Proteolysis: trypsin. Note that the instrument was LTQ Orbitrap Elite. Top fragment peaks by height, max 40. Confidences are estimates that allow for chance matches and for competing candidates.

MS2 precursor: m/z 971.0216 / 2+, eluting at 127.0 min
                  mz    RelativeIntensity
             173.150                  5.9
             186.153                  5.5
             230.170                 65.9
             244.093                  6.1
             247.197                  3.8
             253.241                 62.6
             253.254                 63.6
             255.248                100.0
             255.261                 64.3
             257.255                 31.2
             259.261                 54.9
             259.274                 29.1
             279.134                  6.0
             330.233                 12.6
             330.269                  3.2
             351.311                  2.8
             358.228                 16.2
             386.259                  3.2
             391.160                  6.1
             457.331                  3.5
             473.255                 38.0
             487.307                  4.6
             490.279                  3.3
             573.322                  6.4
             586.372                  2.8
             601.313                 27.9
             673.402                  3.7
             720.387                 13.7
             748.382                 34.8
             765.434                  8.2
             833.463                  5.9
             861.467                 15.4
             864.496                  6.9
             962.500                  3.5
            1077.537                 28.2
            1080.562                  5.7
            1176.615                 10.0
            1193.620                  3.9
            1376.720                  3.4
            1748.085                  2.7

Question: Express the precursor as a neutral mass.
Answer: Take the m/z, subtract 1.00728, multiply what remains by 2, and you get 1940.029 Da.

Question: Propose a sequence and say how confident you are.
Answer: (tmt)-QDQFITDVK(tmt)EPY - firm

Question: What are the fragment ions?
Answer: 230.170 intact tag, 279.134 y2, 330.233 a1, 358.228 b1, 391.160 DQF internal, 473.255 b2, 573.322 a3, 586.372 VK(tmt)E internal, 601.313 b3, 720.387 a4, 748.382 b4, 765.434 y4, 861.467 b5, 864.496 y5, 1077.537 b7, 1176.615 b8

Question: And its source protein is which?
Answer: Vitellogenin (MGAL_10B083961, A0A8B6F3S5), residues 2536 to 2547.

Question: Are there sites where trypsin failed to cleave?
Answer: Yes, 1: after K9.

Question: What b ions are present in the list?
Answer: b1, b2, b3, b4, b5, b7 and b8.

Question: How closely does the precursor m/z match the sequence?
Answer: Calculated m/z: 971.0221; error: -0.5 ppm.